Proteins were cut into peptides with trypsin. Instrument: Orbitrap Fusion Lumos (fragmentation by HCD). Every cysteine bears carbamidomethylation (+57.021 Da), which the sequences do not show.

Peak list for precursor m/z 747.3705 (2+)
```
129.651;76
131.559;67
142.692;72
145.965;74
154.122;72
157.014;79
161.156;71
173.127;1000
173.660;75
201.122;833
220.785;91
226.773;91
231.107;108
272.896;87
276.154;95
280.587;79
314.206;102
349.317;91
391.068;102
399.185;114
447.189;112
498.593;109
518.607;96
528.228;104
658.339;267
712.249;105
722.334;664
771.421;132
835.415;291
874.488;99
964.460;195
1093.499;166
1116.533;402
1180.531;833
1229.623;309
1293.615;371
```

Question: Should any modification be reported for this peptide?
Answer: Yes (oxidation on M9).

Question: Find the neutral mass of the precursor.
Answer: M = (m/z − 1.00728) × 2 = 1492.726 Da.

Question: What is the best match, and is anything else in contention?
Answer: TVISEEIGM[Oxidation]ELEK [0.99]

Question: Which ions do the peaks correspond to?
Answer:
173.127 → a2
201.122 → b2
1180.531 → y10
722.334 → y6
1116.533 → y10-64
1293.615 → y11
1229.623 → y11-64
835.415 → y7
658.339 → y6-64
964.460 → y8
1093.499 → y9
771.421 → y7-64
447.189 → int EIGM[Oxidation]
314.206 → b3
276.154 → y2

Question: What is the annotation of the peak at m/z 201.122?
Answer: m/z 201.122 is identified as b2, representing the first 2 residues (TV), charge 1+.

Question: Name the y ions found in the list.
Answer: y2, y6, y7, y8, y9, y10 and y11.

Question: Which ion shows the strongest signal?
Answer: What appears at m/z 173.127 is a2, namely the first 2 residues (TV), charge 1+, minus CO.